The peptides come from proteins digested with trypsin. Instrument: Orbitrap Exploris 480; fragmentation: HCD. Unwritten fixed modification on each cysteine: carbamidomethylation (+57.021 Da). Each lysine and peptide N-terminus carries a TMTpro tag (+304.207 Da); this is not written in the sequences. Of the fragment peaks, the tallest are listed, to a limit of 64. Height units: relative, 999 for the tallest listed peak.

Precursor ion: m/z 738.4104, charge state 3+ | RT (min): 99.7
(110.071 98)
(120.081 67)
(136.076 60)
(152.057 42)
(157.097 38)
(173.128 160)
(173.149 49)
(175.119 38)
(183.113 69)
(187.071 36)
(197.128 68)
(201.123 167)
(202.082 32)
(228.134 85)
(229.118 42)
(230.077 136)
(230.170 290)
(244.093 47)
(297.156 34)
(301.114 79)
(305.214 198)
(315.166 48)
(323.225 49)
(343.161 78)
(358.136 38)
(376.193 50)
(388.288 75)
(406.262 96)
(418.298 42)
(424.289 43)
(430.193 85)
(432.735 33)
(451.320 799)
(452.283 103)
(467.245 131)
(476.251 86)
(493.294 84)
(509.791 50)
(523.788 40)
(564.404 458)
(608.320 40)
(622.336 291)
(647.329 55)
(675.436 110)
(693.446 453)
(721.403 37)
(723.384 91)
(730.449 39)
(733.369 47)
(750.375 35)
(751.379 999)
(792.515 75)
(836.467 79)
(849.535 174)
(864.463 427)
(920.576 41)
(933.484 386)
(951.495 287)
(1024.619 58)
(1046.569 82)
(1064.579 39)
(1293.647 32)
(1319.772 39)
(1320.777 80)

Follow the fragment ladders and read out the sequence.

The precursor at m/z 738.4104 with charge 3+ has a neutral mass of 2212.209 Da.

The y ions, taken from the C-terminus, build up from water plus a proton (19.018):
y1 451.320: +432.302 = K(+304.21)
y2 564.404: +113.084 = L/I
y3 693.446: +129.042 = E
y4 792.515: +99.069 = V
y5 849.535: +57.020 = G
y6 920.576: +71.041 = A
The last y ion falls 1292.64 short of MH+, which corresponds to a gap (residues unknown)

The b series goes from the N-terminus, and its starting value is a proton (1.007):
b1 406.262: +405.255 = T with the terminal +304.21
b2 493.294: +87.032 = S
b3 622.336: +129.042 = E
b4 751.379: +129.043 = E
b5 864.463: +113.084 = L/I
b6 951.495: +87.032 = S
b7 1064.579: +113.084 = L/I
b9 1293.647: +229.068 = a mass that would fit D + N

The steps fix TSEELSL(229.068 Da)AGVELK, where a mass stands for residues that they leave open. L stands for leucine or isoleucine, which have the same mass.

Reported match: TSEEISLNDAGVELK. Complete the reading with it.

229.068 Da is ND, whose residues add up to 229.070.
Calculated mass 2212.208 Da; observed 2212.209 Da.

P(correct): 99%
Marked peaks:
157.097	int GV
173.128	int IS-CO
183.113	int IS-H2O
187.071	int DA
201.123	int IS
202.082	int ND-CO
228.134	int LN
229.118	int VE
230.077	int ND
244.093	int DAG
297.156	int SLN-H2O
301.114	int NDA
305.214	intact tag
315.166	int SLN
343.161	int LND
358.136	int NDAG
406.262	b1
430.193	int SLND
451.320	y1
493.294	b2
509.791	y7-NH3^2+
564.404	y2
622.336	b3
675.436	y3-H2O
693.446	y3
723.384	a4
733.369	b4-H2O
751.379	b4
792.515	y4
836.467	a5
849.535	y5
864.463	b5
920.576	y6
933.484	b6-H2O
951.495	b6
1046.569	b7-H2O
1064.579	b7
1293.647	b9